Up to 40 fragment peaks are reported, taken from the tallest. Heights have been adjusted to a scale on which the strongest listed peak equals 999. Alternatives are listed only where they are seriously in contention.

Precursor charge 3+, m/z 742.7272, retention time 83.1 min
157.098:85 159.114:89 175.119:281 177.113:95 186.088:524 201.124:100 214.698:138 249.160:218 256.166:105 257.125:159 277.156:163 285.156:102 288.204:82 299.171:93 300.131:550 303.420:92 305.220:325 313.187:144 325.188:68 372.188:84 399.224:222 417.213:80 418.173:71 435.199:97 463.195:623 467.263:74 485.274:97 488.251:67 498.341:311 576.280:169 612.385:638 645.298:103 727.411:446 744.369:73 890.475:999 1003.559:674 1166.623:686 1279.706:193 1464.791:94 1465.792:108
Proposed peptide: [+43.0058]-AANYLSVGQIYLYDNPLLR
Confidence: probable, 90%
Close rivals: none close
Mods: carbamylation on the N-terminus | Formula: C102H156N26O30 | Theoretical neutral mass: 2225.1481 Da | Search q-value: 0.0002 | Protein match: Probable phosphoketolase (NITINOP_0707, A0A0S4KVN5) | Observed mass: 2225.160 Da
Interpreted peaks: 157.098 is internal-VG; 175.119 is y1; 186.088 is b2; 201.124 is internal-LS; 249.160 is internal-YL-28; 277.156 is internal-YL; 285.156 is internal-VGQ; 288.204 is y2; 299.171 is internal-GQI; 300.131 is b3; 325.188 is internal-NPL; 372.188 is internal-SVGQ; 435.199 is a4; 463.195 is b4; 498.341 is y4; 576.280 is b5; 612.385 is y5; 645.298 is b6-18; 727.411 is y6; 744.369 is b7-18; 890.475 is y7; 1003.559 is y8; 1166.623 is y9; 1279.706 is y10; 1464.791 is y12; 1465.792 is y12 13C

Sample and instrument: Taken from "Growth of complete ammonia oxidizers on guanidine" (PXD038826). Species of origin: Candidatus Nitrospira inopinata. Proteins were cut into peptides with trypsin. Measured on Q Exactive HF (HCD).